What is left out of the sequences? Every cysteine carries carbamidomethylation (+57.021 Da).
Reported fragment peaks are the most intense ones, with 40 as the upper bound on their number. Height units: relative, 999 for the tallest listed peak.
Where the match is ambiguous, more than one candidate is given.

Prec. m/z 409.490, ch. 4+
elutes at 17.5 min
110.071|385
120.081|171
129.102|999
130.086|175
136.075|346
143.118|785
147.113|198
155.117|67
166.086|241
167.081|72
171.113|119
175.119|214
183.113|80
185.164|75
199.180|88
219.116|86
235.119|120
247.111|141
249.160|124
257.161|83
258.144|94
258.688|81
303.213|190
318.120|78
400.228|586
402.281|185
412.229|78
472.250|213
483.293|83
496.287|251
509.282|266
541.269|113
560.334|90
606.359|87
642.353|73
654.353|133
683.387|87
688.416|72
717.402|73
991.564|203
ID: GLVM[+15.9949]VKPGSIKPHQK
Match probability: 99%
Modified residues: oxidation on M4
Chemical formula: C73H127N21O19S
Monoisotopic mass: 1633.9338 Da
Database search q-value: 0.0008
Protein: Elongation factor Tu, mitochondrial (TUFM, P49411)
Taxon: Homo sapiens
Observed mass: 1633.931 Da
Residues whose order the peaks leave open: G1-L2, M4-V5, P7-K11, H13-Q14
Fragment assignments: y1-18 129.102, a2 143.118, imm H 110.071, y4 509.282, y9^2 496.287, y9 991.564, y1 147.113, y1-17 130.086, b2 171.113, y2-17 258.144, y10^2 560.334, y12^2 683.387, PGSIK internal 483.293, y2-18 257.161, y3 412.229

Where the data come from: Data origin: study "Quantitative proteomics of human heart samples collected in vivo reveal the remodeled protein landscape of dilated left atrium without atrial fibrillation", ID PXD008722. Sample: Homo sapiens. Sample details: material: right atrium biopsy; clinical group: mitral valve regurgitation; fraction: 2. The digesting enzyme was trypsin. The spectra come from Q Exactive, and fragmentation was by HCD.